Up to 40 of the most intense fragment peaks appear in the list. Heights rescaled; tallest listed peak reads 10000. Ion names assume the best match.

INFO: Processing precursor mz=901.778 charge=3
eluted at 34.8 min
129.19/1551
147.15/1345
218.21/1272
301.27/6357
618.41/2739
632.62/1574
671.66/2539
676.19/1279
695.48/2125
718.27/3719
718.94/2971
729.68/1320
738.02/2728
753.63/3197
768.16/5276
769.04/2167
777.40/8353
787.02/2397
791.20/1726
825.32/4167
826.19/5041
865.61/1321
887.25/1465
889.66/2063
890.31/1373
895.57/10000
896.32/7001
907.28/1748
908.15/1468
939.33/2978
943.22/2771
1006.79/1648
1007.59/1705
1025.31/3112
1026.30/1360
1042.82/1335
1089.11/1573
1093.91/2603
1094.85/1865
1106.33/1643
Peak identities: nothing assigned
Best candidate: no reliable match

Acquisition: Proteins were cut into peptides with trypsin. Spectra from Orbitrap Fusion, fragmentation method HCD. Fragment m/z values are accurate only to about 0.5.